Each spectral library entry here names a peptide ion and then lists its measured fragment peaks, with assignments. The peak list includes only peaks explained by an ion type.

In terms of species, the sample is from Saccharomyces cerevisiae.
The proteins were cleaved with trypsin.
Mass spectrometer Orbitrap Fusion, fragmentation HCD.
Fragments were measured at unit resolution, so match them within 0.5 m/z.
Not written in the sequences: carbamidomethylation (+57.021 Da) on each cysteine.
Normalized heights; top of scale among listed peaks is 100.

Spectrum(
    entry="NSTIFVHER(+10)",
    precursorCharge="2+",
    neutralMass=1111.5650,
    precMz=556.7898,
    peak_list=[
    (697.31,100,"y5"),
    (810.40,51,"y6"),
    (911.47,41,"y7"),
    (285.05,36,"b3-H2O"),
    (550.27,35,"y4"),
    (451.23,29,"y3"),
    (698.30,27,"y5 iso1"),
    (202.08,24,"b2"),
    (912.37,19,"y7 iso1"),
    (174.00,18,"a2"),
    (185.06,17,"y1 or b2-NH3"),
    (811.44,17,"y6 iso1"),
    (405.75,16,"y6^2"),
    (499.92,15,"y8^2"),
    (314.12,12,"y2"),
    (398.15,11,"b4-H2O"),
    (303.04,10,"b3"),
    (349.12,9,"y5^2"),
    (452.15,7,"y3 iso1"),
    (551.23,6,"y4 iso1"),
    (120.01,5,"imm. F")
]
)
Est. probability: 99%